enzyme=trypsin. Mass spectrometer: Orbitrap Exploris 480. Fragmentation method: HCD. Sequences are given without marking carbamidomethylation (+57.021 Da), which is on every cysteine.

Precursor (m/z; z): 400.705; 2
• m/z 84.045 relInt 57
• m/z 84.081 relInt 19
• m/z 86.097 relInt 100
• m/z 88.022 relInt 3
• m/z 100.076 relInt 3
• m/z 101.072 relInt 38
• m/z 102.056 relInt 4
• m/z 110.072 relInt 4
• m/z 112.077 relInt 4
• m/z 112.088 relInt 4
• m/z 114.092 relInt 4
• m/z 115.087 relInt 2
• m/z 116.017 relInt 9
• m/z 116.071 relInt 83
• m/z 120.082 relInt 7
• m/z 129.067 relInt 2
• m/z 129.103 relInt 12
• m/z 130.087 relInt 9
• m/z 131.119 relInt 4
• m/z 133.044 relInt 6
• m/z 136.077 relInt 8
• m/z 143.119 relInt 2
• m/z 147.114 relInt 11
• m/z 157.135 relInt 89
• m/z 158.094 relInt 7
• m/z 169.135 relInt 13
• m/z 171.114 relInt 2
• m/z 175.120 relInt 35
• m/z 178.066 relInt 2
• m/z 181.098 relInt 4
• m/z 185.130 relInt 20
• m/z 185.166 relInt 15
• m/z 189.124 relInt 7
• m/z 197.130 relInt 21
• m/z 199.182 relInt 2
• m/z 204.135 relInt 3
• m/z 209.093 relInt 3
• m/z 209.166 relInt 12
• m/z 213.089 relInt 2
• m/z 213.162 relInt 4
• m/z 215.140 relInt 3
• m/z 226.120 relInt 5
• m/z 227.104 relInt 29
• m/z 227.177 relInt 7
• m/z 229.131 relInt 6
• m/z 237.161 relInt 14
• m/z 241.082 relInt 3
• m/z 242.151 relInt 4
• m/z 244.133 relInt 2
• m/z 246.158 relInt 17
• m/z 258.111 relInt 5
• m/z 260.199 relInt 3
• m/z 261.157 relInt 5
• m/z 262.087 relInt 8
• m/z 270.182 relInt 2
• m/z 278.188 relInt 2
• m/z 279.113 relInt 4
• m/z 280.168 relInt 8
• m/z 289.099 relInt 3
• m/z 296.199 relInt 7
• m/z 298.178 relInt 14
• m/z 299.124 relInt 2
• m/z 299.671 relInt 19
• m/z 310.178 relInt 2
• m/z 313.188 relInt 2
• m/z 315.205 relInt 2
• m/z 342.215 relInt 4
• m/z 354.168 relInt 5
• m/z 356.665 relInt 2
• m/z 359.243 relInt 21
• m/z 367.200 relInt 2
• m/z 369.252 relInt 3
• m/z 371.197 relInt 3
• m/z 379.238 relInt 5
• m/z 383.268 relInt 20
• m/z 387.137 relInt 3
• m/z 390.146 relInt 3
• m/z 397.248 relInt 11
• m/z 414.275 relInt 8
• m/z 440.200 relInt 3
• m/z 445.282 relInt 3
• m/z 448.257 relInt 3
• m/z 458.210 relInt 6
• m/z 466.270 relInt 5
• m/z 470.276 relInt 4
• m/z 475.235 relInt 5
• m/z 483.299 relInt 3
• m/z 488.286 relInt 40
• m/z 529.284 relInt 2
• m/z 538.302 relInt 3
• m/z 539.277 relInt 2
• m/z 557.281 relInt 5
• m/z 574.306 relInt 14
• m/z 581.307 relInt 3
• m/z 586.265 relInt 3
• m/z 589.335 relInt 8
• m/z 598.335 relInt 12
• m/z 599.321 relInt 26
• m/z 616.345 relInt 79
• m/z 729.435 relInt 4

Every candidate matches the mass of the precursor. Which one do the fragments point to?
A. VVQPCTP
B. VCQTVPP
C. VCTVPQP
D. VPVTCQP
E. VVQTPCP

Result: D, VPVTCQP. Matched b and y fragment ions: 1 for A, 1 for B, 3 for C, 6 for D and 1 for E.

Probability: 0.95
Annotation: y(1) +P 116.071, y(2) +Q 244.133, b(2) +VP 197.130, b(3) +V 296.199, b(4) +T 397.248, b(5) +C 557.281, y(2)-H2O 226.120, y(2)-NH3 227.104, y(3)-NH3 387.137, y(5)-H2O 586.265, b(3)-H2O 278.188, b(4)-H2O 379.238, b(5)-H2O 539.277, a(2) 169.135, a(4) 369.252, a(5) 529.284, Q-NH3 immonium 84.045, Q immonium 101.072, C(cam) immonium 133.044